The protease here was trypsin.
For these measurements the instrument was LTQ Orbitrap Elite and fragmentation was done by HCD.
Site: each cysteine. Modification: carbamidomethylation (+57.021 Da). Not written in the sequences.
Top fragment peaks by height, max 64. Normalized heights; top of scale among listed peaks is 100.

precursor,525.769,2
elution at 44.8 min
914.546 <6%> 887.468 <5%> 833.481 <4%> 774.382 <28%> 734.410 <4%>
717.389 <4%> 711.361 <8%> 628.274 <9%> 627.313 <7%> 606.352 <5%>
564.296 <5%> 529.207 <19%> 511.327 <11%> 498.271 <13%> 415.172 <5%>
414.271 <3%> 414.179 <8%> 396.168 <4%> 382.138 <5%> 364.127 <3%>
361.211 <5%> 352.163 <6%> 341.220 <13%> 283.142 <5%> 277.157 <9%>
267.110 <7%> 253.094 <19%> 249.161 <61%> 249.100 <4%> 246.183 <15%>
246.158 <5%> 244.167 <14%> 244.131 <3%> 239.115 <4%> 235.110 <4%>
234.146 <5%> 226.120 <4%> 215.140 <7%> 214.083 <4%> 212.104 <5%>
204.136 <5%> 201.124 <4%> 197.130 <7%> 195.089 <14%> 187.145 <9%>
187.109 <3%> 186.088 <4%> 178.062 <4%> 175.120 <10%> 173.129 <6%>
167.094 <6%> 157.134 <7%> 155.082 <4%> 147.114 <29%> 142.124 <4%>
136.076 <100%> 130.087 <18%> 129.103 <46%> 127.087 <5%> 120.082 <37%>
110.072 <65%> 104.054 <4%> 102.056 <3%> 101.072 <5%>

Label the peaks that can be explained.
y1 +K = 147.114, y2 +V = 246.183, y3 +D = 361.211, y4 +H = 498.271, y5 +E = 627.313, y6 +F = 774.382, y7 +I = 887.468, b2 +YI = 277.157, y1-H2O = 129.103, y1-NH3 = 130.087, a2 = 249.161, EH-CO internal = 239.115, EH-H2O internal = 249.100, HD internal = 253.094, EH internal = 267.110, HDV internal = 352.163, EHD-H2O internal = 364.127, EHD internal = 382.138, FEH-H2O internal = 396.168, FEH internal = 414.179, FEHD internal = 529.207, immonium E = 102.056, immonium H = 110.072, immonium F = 120.082, immonium Y = 136.076

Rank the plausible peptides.
YIFEHDVK
Conf.: 99%
Other possibilities: none close